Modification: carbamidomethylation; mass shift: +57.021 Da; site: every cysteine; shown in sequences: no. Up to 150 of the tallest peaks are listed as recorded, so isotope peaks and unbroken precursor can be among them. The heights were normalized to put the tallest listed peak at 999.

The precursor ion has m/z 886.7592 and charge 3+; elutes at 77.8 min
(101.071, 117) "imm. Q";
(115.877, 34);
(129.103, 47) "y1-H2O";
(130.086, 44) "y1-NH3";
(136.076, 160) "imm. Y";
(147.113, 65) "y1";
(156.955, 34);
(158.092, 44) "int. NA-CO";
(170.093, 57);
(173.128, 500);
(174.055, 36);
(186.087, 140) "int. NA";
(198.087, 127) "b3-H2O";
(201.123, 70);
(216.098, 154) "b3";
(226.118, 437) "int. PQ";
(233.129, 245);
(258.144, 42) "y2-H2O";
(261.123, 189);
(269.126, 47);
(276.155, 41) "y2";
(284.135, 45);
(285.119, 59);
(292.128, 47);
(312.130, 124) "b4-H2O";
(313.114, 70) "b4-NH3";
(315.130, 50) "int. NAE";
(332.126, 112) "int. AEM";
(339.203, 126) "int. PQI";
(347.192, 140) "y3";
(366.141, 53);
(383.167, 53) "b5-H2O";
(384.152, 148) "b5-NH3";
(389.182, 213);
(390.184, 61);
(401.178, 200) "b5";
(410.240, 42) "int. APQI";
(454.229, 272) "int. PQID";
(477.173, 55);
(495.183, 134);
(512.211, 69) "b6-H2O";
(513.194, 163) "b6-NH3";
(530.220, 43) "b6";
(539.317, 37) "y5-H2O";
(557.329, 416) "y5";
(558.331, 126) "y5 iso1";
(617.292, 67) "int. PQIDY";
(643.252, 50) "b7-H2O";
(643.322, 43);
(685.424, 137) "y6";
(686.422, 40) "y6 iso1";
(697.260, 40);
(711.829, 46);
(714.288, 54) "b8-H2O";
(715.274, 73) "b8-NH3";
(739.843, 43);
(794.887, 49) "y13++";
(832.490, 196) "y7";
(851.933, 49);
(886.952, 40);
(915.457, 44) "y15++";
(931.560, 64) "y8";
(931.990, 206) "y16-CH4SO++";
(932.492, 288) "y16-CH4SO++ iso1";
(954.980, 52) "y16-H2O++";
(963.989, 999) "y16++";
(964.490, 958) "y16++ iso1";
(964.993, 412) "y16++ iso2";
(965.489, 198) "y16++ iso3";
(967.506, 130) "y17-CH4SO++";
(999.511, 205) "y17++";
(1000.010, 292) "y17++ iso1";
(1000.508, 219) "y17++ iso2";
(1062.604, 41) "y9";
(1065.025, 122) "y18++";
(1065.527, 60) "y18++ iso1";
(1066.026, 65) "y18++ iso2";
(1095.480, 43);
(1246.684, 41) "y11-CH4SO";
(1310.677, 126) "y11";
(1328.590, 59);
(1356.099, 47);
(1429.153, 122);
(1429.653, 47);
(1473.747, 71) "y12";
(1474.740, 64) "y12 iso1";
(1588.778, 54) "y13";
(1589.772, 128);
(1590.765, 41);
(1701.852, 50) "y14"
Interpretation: GGTNAEMAPQIDYTM[Oxidation]MVFKPIAEK [90%]; GGTNAEMAPQIDYTMM[Oxidation]VFKPIAEK [5%]
Modifications: oxidation on M15
Elemental formula: C116H184N28O37S3
Mass error: +0.7 ppm
Matched intensity: 77%
Backbone bonds with an ion: 18 of 23
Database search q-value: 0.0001
Protein match: RNA 3'-terminal phosphate cyclase (RtcA, Q9D7H3)
Observed mass: 2657.256 Da
Stretches of unproven order: G1-T3, N4-A5, T14-M15, P20-I21

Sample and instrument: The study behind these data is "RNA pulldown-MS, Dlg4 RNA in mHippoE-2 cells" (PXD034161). The sample under study is from Mus musculus. Sample conditions: strain: mHippoE-2; material: hippocampal cell line lysate; extract: RNA pulldown, streptavidin-agarose, biotin elution. enzyme=trypsin. Measurements were performed with Q Exactive HF as the instrument.